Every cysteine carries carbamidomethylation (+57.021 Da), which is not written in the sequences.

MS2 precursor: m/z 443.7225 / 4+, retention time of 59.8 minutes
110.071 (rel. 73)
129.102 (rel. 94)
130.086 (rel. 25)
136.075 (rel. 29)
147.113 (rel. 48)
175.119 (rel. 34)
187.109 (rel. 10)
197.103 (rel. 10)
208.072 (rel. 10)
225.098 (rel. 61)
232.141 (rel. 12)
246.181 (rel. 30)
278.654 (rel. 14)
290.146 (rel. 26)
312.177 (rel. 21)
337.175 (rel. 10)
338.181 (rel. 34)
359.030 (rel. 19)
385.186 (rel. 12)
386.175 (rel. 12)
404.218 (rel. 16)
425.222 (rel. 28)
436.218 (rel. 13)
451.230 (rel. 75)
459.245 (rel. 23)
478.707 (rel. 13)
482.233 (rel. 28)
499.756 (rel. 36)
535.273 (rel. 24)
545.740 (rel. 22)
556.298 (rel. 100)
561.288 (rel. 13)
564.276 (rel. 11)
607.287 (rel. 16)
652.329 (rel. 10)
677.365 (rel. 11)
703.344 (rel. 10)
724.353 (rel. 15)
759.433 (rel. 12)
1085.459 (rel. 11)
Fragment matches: [(175.12, "y1 +R"), (312.18, "y2 +H"), (459.25, "y3 +F"), (556.30, "y4 +P"), (278.65, "y4 2+"), (436.22, "y7 2+ +PAM(+15.99)"), (225.10, "b2 +SH"), (338.18, "b3 +L"), (337.18, "b6 2+ +PTH"), (451.23, "b8 2+ +LD"), (499.76, "b9 2+ +P"), (535.27, "b10 2+ +A"), (404.22, "y7-CH4SO 2+"), (197.10, "a2"), (564.28, "internal-PTHLD"), (110.07, "imm(H)")]
ID: SHLPTHLDPAM(+15.99)PFHR (0.99)
Precursor error: -0.9 ppm
Matched intensity: 52%
Cleavages seen: 10 of 14
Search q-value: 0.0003
Source protein: Nuclear receptor corepressor 1 (Ncor1, Q60974)
Position in protein: 1569-1583
Species: Mus musculus
Observed mass: 1770.861 Da
Stretches of unproven order: S1-H2, P4-H6, L7-D8

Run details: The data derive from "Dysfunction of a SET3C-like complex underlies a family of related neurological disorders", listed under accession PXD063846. Taxonomy: Mus musculus. The sample: strain: Flp-In T-REx 293; material: cells; genotype: TBLR1 knockout; treatment: bait: wild-type TBLR1-mCherry. Cleavage enzyme: trypsin. Fragmentation mode: HCD.